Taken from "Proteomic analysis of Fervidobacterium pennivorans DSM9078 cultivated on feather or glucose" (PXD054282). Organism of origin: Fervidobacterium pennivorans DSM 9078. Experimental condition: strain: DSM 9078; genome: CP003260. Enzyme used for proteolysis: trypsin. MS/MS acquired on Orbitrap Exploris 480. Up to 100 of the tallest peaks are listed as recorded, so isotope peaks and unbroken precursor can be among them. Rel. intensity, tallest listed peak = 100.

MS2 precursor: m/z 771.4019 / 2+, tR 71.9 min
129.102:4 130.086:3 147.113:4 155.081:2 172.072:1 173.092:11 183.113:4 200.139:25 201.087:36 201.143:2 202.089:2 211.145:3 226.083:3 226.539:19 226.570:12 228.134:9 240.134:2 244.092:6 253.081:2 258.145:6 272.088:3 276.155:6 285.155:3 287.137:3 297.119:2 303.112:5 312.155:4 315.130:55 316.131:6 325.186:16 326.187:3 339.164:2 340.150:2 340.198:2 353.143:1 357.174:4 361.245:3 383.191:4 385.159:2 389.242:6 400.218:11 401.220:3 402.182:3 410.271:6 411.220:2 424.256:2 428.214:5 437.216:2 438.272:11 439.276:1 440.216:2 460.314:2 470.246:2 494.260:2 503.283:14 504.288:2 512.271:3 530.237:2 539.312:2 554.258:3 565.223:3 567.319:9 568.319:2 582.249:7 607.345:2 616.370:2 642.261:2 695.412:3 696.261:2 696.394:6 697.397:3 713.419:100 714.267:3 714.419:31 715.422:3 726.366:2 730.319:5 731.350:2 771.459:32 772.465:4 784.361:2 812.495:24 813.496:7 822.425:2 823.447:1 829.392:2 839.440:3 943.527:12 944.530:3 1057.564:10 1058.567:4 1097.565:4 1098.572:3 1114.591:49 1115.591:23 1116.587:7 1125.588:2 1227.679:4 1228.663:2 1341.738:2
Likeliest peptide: AENIGNMVPLNIEK
Conf.: 99%
Monoisotopic mass: 1540.7919 Da | Precursor error: -1.7 ppm | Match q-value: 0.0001 | Source protein: ABC-type Fe3+-hydroxamate transport system, periplasmic component (Ferpe_0795, H9UBL8) | Position in protein: 79-92
Assignments: 129.102 is y1-H2O; 130.086 is y1-NH3; 147.113 is y1; 172.072 is internal-GN; 173.092 is a2; 200.139 is internal-NI-CO; 201.087 is b2; 201.143 is internal-NI-CO iso1; 202.089 is b2 iso1; 211.145 is internal-PL; 226.083 is internal-EN-H2O; 228.134 is internal-NI; 244.092 is internal-EN; 258.145 is y2-H2O; 276.155 is y2; 285.155 is internal-NIG; 287.137 is a3; 297.119 is b3-H2O; 303.112 is internal-GNM; 315.130 is b3; 316.131 is b3 iso1; 325.186 is internal-PLN; 326.187 is internal-PLN iso1; 389.242 is y3; 400.218 is a4; 401.220 is a4 iso1; 402.182 is internal-GNMV; 424.256 is internal-VPLN; 428.214 is b4; 438.272 is internal-PLNI; 439.276 is internal-PLNI iso1; 503.283 is y4; 504.288 is y4 iso1; 582.249 is b6-NH3; 616.370 is y5; 695.412 is y6-H2O; 696.394 is y6-NH3; 697.397 is y6-NH3 iso1; 713.419 is y6; 714.419 is y6 iso1; 715.422 is y6 iso2; 730.319 is b7; 812.495 is y7; 813.496 is y7 iso1; 829.392 is b8; 943.527 is y8; 944.530 is y8 iso1; 1057.564 is y9; 1058.567 is y9 iso1; 1097.565 is y10-NH3; 1098.572 is y10-NH3 iso1; 1114.591 is y10; 1115.591 is y10 iso1; 1116.587 is y10 iso2; 1227.679 is y11